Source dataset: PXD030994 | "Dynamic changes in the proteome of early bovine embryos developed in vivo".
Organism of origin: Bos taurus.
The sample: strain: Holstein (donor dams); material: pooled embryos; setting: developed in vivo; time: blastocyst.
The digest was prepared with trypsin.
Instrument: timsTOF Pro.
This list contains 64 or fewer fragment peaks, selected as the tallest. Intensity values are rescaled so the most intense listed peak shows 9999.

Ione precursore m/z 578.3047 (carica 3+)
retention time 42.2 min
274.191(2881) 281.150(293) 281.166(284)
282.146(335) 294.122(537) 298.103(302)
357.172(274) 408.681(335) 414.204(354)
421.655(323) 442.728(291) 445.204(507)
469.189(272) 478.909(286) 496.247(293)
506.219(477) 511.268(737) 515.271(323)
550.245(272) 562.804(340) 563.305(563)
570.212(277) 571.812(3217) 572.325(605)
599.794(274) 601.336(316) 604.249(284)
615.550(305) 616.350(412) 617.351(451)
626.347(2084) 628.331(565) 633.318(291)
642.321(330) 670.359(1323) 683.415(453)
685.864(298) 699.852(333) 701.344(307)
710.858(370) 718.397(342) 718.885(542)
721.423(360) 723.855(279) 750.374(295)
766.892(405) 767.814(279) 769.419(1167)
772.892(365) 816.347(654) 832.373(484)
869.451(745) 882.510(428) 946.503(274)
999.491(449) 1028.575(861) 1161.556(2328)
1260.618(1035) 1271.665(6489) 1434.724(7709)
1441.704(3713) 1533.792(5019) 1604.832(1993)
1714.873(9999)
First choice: QAVYENELVAARDVR
Confidence: 99%
Cleavages seen: 7 of 14 | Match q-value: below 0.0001 | Protein: Zona pellucida sperm-binding protein 4 (ZP4, Q9BH11) | Residues: 252-266 | Measured neutral mass: 1731.892 Da | Order taken from the database: E7-A10, A11-R15
Peak annotations:
274.191(2881)(?) 281.150(293)(?) 281.166(284)(?)
282.146(335)(b3-NH3) 294.122(537)(?) 298.103(302)(?)
357.172(274)(int NEL) 408.681(335)(?) 414.204(354)(int AARD)
421.655(323)(?) 442.728(291)(?) 445.204(507)(b4-NH3)
469.189(272)(?) 478.909(286)(?) 496.247(293)(?)
506.219(477)(int VYEN) 511.268(737)(?) 515.271(323)(?)
550.245(272)(?) 562.804(340)(y10-H2O²⁺) 563.305(563)(y10-NH3²⁺)
570.212(277)(?) 571.812(3217)(y10²⁺) 572.325(605)(?)
599.794(274)(?) 601.336(316)(?) 604.249(284)(?)
615.550(305)(?) 616.350(412)(y5) 617.351(451)(?)
626.347(2084)(?) 628.331(565)(?) 633.318(291)(?)
642.321(330)(?) 670.359(1323)(y6-NH3) 683.415(453)(?)
685.864(298)(?) 699.852(333)(?) 701.344(307)(?)
710.858(370)(?) 718.397(342)(?) 718.885(542)(?)
721.423(360)(?) 723.855(279)(?) 750.374(295)(?)
766.892(405)(?) 767.814(279)(?) 769.419(1167)(y7-NH3)
772.892(365)(?) 816.347(654)(b7-H2O) 832.373(484)(?)
869.451(745)(?) 882.510(428)(y8-NH3) 946.503(274)(?)
999.491(449)(?) 1028.575(861)(y9) 1161.556(2328)(?)
1260.618(1035)(?) 1271.665(6489)(y11) 1434.724(7709)(y12)
1441.704(3713)(b13-H2O) 1533.792(5019)(y13) 1604.832(1993)(y14)
1714.873(9999)(?)